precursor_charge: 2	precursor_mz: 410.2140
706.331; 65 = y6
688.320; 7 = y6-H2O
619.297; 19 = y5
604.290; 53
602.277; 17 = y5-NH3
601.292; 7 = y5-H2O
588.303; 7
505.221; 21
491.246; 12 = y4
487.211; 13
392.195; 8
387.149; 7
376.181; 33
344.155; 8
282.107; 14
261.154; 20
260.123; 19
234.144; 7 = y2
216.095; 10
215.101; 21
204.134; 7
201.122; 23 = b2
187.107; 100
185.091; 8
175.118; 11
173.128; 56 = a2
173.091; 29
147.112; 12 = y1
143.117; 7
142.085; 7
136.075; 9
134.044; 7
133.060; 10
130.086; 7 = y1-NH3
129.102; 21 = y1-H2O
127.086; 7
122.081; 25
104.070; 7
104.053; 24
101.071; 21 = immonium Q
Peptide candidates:
1) LSQEQSK (near certain)
Elemental formula: C33H58N10O14
Precursor mass error: +0.1 ppm
Share of listed intensity explained: 36%
Backbone bonds with an ion: 5 of 6
Protein: Chaperone protein HtpG (htpG, P22359)
Location: 114-120
Neutral mass: 818.413 Da

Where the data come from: The sample analysed here came from Vibrio cholerae O1 biovar El Tor str. N16961. The sample: material: cell lysate immunoprecipitate; genotype: wild type with SPA-tagged vcdP over-expression plasmid; treatment: anti-FLAG pull-down; medium: LB; time: mid-log phase. The digestion used trypsin. The mass spectrometer used was Q Exactive Plus, with HCD as the fragmentation method.